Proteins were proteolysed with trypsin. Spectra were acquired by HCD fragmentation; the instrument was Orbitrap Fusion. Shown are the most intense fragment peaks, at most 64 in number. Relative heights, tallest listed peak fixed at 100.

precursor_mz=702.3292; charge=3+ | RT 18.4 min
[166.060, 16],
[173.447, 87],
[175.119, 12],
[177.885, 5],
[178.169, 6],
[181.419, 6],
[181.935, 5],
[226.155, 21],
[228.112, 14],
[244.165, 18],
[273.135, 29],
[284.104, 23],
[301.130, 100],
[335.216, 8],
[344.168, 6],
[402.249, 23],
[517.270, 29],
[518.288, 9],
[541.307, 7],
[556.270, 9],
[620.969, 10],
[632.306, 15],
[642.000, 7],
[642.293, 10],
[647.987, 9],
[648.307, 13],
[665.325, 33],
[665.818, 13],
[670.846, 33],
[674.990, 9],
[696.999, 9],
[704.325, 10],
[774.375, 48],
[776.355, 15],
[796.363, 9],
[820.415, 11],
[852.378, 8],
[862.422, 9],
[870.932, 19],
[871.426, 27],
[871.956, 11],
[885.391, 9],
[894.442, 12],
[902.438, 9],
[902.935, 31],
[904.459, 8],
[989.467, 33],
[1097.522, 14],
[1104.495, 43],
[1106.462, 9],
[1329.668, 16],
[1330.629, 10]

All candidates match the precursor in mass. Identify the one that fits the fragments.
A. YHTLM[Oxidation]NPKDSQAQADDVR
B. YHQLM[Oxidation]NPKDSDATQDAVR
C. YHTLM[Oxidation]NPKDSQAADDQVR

C, that is, YHTLM[Oxidation]NPKDSQAADDQVR.

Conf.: 0.99
Fragment annotation: 175.119 y1; 402.249 y3; 517.270 y4; 632.306 y5; 774.375 y7; 902.438 y8; 989.467 y9; 1104.495 y10; 665.325 y12++; 902.935 y16++; 301.130 b2; 852.378 b15++; 885.391 y8-NH3; 870.932 y16-CH4SO++; 273.135 a2; 226.155 internal PK; 556.270 internal PKDSQ